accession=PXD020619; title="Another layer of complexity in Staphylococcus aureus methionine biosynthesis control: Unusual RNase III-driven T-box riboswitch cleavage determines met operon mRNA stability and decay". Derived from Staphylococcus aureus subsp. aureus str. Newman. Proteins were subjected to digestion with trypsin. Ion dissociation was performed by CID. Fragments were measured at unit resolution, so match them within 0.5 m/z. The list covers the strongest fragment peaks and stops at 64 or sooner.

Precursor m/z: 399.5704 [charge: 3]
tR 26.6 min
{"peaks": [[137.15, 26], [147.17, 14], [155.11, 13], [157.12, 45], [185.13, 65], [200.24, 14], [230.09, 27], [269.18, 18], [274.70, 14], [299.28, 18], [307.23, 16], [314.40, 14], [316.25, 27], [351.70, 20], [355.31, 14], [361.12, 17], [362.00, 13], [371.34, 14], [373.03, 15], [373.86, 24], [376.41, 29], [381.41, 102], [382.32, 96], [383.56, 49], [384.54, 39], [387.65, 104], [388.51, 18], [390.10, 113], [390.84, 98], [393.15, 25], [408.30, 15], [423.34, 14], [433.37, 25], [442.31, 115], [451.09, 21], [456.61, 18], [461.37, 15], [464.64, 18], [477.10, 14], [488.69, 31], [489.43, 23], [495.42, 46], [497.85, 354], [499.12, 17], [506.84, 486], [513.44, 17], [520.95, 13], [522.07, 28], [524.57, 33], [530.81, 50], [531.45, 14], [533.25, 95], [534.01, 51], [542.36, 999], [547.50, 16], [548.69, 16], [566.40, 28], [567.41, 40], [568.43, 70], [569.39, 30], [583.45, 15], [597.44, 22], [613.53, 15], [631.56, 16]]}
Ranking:
1) LAEHDK[Label:13C(6)15N(2)]LINK[Label:13C(6)15N(2)]: 99%
Modifications: a heavy SILAC label on K6 and a heavy SILAC label on K10
Formula: C40[13C]12H89N11[15N]4O16
Monoisotopic mass: 1195.6896 Da
Precursor error: -0.2 ppm
Explained intensity: 58%
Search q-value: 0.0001
Peak labels:
y4: 495.42
y5++: 316.25
y6++: 373.86
y7++: 442.31
y8++: 506.84
y9++: 542.36
b2: 185.13
b5: 566.40
b6++: 351.70
b9++: 522.07
y1-H2O: 137.15
y8-H2O++: 497.85
a2: 157.12